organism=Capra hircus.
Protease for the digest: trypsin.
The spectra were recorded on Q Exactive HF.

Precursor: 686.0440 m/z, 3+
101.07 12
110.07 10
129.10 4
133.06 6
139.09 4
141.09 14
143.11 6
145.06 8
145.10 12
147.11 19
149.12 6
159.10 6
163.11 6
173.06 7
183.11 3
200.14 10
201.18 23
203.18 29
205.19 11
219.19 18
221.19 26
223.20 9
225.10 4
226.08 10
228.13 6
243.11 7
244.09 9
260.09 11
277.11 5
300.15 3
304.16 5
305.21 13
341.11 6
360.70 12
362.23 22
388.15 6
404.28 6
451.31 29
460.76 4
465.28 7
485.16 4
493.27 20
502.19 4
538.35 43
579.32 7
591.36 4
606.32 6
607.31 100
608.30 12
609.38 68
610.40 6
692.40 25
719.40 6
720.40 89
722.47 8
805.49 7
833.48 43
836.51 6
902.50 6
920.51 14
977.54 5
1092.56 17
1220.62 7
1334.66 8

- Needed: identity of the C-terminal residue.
  Lysine, K.

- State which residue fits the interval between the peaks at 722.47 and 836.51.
  A difference of 114.04 is observed; it matches asparagine (N), residue mass 114.04.

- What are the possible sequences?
  [+304.2054]-GMNLLSGDQNIASK[+304.2054] (0.99)

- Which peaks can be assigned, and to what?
  Imm-Q 101.07
internal-SG 145.06
internal-GD 173.06
internal-NL-CO 200.14
internal-NL 228.13
internal-QN 243.11
internal-DQ 244.09
internal-SGD 260.09
b1 362.23
internal-SGDQ 388.15
y1 451.31
a2 465.28
b2 493.27
y2 538.35
a3 579.32
y3-H2O 591.36
b3 607.31
y3 609.38
a4 692.40
b4 720.40
y4 722.47
a5 805.49
b5 833.48
y5 836.51
b6-H2O 902.50
b6 920.51
b7 977.54
b8 1092.56
b9 1220.62
b10 1334.66